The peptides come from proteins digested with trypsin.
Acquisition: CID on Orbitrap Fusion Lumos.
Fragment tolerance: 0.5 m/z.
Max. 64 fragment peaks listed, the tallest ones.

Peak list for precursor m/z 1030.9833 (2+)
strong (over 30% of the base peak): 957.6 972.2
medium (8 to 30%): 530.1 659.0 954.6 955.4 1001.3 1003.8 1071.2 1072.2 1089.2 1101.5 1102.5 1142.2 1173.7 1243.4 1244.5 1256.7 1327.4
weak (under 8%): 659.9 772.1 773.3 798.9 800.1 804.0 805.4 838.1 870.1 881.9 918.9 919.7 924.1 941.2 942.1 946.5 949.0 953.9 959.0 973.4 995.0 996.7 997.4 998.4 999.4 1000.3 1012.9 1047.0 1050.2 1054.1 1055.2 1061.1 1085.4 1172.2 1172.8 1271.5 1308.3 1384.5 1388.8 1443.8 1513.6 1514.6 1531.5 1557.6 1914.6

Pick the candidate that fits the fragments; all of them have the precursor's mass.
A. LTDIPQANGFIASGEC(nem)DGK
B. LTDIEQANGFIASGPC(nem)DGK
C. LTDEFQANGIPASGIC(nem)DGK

Candidate C: LTDEFQANGIPASGIC(nem)DGK.

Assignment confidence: confident
Annotation: y7 at 804.0, y9 at 972.2, y10 at 1085.4, y11 at 1142.2, y13 at 1327.4, b7 at 805.4, b10 at 1089.2, b18 at 1914.6, y4-NH3 at 530.1, b10-H2O at 1071.2, b10-NH3 at 1072.2, b14-NH3 at 1384.5, y9 isotope at 973.4